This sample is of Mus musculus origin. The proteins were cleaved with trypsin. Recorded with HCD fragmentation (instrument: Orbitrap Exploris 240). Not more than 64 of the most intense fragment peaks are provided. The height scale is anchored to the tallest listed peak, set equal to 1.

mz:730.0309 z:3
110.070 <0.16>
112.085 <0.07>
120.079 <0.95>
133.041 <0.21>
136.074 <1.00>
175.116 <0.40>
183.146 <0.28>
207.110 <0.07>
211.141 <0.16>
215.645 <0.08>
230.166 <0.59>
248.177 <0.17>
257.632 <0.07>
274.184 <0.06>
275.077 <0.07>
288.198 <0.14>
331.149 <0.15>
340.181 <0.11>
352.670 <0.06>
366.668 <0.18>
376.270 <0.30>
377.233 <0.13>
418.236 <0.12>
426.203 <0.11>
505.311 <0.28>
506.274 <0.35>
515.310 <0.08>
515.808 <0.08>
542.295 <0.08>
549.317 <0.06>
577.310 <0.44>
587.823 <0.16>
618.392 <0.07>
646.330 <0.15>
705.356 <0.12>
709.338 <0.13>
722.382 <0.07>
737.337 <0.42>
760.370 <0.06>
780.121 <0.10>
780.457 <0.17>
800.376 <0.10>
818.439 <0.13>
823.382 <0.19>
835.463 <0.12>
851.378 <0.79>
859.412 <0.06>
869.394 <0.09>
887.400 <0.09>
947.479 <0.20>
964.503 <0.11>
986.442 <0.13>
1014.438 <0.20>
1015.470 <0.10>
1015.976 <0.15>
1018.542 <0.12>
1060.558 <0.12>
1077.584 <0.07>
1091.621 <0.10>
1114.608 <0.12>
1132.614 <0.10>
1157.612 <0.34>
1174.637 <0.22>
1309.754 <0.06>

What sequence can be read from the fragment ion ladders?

The precursor at m/z 730.0309 with charge 3+ has a neutral mass of 2187.071 Da.

y ladder from the C-terminus, baseline water + proton = 19.018:
y1 175.116: +156.098 = R
y2 274.184: +99.068 = V
y 722.382: +448.198 = an unassigned stretch
y 835.463: +113.081 = L/I
y 964.503: +129.040 = E
y 1077.584: +113.081 = L/I
y 1174.637: +97.053 = P
Step from the final y ion to the whole peptide (MH+): 1013.44 = an unassigned stretch

b ladder from the N-terminus, baseline proton = 1.007:
b1 377.233: +376.226 = F with the terminal +229.16
b2 506.274: +129.041 = E
b3 577.310: +71.036 = A
b4 737.337: +160.027 = C(+57.02)
b5 851.378: +114.041 = N
b6 1014.438: +163.060 = Y

Putting the steps together: [TMT6plex]-FEAC[Carbamidomethyl]NYPLEL{448.198}VR. This is not a full sequence. Mass does not tell L from I, so L stands for either.

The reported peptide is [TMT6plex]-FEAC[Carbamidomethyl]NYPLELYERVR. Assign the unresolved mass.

448.198: YER, 448.207 by calculation
The peptide's calculated mass is 2187.099 Da.

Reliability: high, 99%
Peak annotations: [(112.085, "imm R-NH3"), (120.079, "imm F"), (133.041, "imm C(cam)"), (136.074, "imm Y"), (175.116, "y1"), (183.146, "internal-PL-CO"), (211.141, "internal-PL"), (215.645, "y3²⁺"), (230.166, "whole tag"), (274.184, "y2"), (275.077, "internal-C[Carbamidomethyl]N"), (340.181, "internal-PLE"), (377.233, "b1"), (418.236, "y6²⁺"), (506.274, "b2"), (542.295, "y4-NH3"), (549.317, "a3"), (577.310, "b3"), (587.823, "y9²⁺"), (705.356, "y5-NH3"), (709.338, "a4"), (722.382, "y5"), (737.337, "b4"), (818.439, "y6-NH3"), (823.382, "a5"), (835.463, "y6"), (851.378, "b5"), (947.479, "y7-NH3"), (964.503, "y7"), (986.442, "a6"), (1014.438, "b6"), (1060.558, "y8-NH3"), (1077.584, "y8"), (1157.612, "y9-NH3"), (1174.637, "y9")]